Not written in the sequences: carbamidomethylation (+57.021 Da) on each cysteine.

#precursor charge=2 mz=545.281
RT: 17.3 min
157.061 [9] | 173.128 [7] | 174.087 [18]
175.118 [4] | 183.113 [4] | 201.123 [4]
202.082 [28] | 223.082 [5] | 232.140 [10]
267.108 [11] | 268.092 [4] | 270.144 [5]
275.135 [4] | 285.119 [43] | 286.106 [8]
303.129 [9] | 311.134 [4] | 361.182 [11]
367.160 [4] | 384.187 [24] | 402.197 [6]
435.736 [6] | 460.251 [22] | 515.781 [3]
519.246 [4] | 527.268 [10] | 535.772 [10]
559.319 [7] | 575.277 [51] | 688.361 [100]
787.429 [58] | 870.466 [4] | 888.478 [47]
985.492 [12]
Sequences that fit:
  NSTVIDVEGR (prob. 0.99)
Elemental formula: C44H76N14O18
Calculated monoisotopic mass: 1088.5462 Da
Cleavages seen: 8 of 9
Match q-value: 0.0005
What each peak is:
| m/z | ion |
|---|---|
| 688.361 | y6 |
| 787.429 | y7 |
| 575.277 | y5 |
| 888.478 | y8 |
| 285.119 | b3-H2O |
| 202.082 | b2 |
| 384.187 | b4-H2O |
| 460.251 | y4 |
| 174.087 | a2 |
| 361.182 | y3 |
| 232.140 | y2 |
| 303.129 | b3 |
| 286.106 | b3-NH3 |
| 173.128 | internal-TV-CO |
| 435.736 | y8-H2O++ |
| 402.197 | b4 |
| 275.135 | a3 |
| 175.118 | y1 |
| 183.113 | internal-TV-H2O |
| 201.123 | internal-TV |
| 870.466 | y8-H2O |

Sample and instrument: Experimental condition: material: biological traces on historical clothing; extract: SDS-PAGE single band, trypsin digest. The peptides come from proteins digested with trypsin. Instrument for these spectra: Orbitrap Astral.